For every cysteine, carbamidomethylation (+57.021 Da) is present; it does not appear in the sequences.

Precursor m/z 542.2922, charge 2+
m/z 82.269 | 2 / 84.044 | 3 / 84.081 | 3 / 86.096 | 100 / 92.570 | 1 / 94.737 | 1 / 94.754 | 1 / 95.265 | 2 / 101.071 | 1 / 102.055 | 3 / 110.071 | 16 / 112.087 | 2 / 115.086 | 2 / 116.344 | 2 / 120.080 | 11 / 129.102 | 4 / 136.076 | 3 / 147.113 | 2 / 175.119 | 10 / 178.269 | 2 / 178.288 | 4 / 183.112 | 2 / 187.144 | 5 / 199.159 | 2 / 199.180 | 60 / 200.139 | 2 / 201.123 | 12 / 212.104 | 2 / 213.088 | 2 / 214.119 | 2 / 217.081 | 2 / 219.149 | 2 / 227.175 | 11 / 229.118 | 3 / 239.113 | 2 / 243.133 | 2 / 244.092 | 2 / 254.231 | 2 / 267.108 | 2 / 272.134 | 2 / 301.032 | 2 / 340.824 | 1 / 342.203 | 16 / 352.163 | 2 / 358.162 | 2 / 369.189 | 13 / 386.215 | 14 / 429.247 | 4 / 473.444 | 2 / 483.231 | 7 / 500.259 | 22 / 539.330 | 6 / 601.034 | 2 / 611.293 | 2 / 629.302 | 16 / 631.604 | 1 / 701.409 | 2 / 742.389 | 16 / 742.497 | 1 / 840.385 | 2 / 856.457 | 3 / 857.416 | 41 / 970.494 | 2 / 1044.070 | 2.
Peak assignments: 175.119 y1 +R | 386.215 y3 +PN | 500.259 y4 +N | 629.302 y5 +E | 742.389 y6 +I | 857.416 y7 +D | 970.494 y8 +I | 227.175 b2 +LI | 342.203 b3 +D | 272.134 y2-NH3 | 369.189 y3-NH3 | 483.231 y4-NH3 | 611.293 y5-H2O | 840.385 y7-NH3 | 199.180 a2 | 201.123 int ID-CO | 212.104 int NP | 229.118 int ID | 243.133 int IE | 244.092 int EN | 358.162 int DIE | 84.044 Imm-E-H2O | 86.096 Imm-L/I | 102.055 Imm-E | 112.087 Imm-R-NH3
Rank 1: LIDIENPNR
Conf.: near certain, 99%
Could also be: none found
Modified residues: none | Mass error: -2.0 ppm | Bond coverage: 7 of 8 | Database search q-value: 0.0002 | Source protein: 28 kDa heat- and acid-stable phosphoprotein (PDAP1, Q13442) | Location: 80-88 | Organism: Homo sapiens | Cleavage: one end was not made by the enzyme

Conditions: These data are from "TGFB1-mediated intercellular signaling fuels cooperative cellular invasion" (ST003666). Sample organism: Homo sapiens. Digestion protease: trypsin. Fragmentation: HCD; instrument: Thermo Orbitrap Fusion Lumos Tribrid.